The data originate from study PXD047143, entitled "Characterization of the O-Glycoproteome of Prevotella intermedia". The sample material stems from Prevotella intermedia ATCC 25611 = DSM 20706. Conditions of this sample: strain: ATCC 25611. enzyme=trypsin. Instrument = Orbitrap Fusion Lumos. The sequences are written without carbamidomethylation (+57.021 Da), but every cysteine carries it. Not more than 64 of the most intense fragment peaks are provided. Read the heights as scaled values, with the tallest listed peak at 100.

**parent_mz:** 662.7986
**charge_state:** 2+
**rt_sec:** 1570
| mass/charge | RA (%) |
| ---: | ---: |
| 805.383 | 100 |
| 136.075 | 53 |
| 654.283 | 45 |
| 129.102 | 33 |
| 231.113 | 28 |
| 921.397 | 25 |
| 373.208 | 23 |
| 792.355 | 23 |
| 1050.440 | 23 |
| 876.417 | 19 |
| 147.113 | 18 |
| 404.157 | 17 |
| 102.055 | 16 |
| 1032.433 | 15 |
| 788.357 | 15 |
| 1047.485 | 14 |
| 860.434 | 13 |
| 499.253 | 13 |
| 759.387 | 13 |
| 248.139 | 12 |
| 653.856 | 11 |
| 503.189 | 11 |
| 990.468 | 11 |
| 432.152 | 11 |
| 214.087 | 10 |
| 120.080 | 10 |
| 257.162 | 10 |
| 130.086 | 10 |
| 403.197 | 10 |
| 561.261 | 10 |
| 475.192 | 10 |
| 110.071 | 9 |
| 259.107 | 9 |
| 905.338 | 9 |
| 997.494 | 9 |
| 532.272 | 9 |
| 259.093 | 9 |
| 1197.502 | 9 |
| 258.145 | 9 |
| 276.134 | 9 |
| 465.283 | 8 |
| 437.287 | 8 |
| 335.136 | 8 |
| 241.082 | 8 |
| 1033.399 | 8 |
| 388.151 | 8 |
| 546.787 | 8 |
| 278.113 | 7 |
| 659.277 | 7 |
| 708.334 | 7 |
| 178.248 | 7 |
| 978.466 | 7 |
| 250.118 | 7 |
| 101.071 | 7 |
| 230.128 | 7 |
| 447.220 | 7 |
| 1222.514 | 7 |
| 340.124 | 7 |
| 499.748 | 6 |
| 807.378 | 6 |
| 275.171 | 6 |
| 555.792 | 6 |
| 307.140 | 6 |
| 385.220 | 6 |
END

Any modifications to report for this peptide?
Nope.

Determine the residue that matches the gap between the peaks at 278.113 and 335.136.
The separation is 57.023, consistent with glycine (G) at residue mass 57.021.

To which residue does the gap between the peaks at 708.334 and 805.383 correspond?
Gap: 97.049 | Match: proline (P) | Residue mass: 97.053

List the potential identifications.
GGYGNAPFNNGEK
Posterior probability: 99%
Could also be: none close

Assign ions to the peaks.
- y1+, 147.113
- y4+, 447.220
- y5+, 561.261
- y6+, 708.334
- y7+, 805.383
- y7++, 403.197
- y8+, 876.417
- y9+, 990.468
- y10+, 1047.485
- b3+, 278.113
- b4+, 335.136
- y1-H2O+, 129.102
- y1-NH3+, 130.086
- y2-H2O+, 258.145
- y7-NH3+, 788.357
- b5-NH3+, 432.152
- b6-NH3+, 503.189
- b11-NH3+, 1032.433
- a3+, 250.118
- a4+, 307.140
- precursor-NH3++, 654.283
- internal PFNNGE, 659.277
- E immonium, 102.055
- F immonium, 120.080
- Y immonium, 136.075

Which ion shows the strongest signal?
It is y7+ at m/z 805.383: the last 7 residues (PFNNGEK), charge 1+.

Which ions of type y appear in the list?
y1, y4, y5, y6, y7, y8, y9 and y10.